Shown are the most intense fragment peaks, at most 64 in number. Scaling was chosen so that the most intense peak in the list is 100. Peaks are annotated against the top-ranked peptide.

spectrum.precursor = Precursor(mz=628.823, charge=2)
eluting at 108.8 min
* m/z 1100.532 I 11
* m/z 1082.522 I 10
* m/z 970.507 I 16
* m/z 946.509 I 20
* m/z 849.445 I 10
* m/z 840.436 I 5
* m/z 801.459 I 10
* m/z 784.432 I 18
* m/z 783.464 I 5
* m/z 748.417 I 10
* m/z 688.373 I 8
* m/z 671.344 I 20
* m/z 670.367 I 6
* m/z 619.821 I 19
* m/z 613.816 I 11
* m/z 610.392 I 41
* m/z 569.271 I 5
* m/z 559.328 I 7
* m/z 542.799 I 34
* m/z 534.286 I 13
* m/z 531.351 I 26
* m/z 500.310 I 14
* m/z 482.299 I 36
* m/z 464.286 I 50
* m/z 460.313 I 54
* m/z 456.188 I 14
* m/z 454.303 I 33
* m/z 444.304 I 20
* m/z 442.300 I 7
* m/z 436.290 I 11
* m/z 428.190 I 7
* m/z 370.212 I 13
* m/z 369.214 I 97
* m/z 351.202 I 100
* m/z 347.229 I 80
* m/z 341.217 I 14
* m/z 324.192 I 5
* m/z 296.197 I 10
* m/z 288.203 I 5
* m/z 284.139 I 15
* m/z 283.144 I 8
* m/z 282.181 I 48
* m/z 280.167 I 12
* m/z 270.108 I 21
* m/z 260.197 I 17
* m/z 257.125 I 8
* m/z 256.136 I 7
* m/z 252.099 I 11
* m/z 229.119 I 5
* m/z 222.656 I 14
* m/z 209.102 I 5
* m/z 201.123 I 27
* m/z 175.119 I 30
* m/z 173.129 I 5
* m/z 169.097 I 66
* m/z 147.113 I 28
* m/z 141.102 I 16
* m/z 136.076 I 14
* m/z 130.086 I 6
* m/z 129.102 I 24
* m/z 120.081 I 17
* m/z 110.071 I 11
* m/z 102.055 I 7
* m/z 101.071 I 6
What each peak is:
* 102.055 = Imm-E
* 175.119 = y1+
* 252.099 = b3-H2O+
* 270.108 = b3+
* 428.190 = a4+
* 444.304 = y3+
* 456.188 = b4+
* 534.286 = y8-NH3++
* 542.799 = y8++
* 559.328 = y4+
* 569.271 = b5+
* 619.821 = precursor-H2O++
* 670.367 = y5-H2O+
* 671.344 = y5-NH3+
* 688.373 = y5+
* 784.432 = y6-NH3+
* 801.459 = y6+
* 970.507 = y7-NH3+
* 1082.522 = b9+
Interpretation: (fo)-GSPWIEDLRR
Confidence: 80%
Close rivals: GS(fo)PWIEDLRR (5%)
Same sequence; the site is what is uncertain.
Protein: Mitochondrial escape protein 2 (YME2, P32843); Position in protein: 185-194

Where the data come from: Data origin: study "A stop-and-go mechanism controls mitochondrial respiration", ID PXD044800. Taxonomy: Saccharomyces cerevisiae. Recorded for this sample: material: mitochondria. Peptides were generated by digestion with trypsin. Instrument = Orbitrap Exploris 480.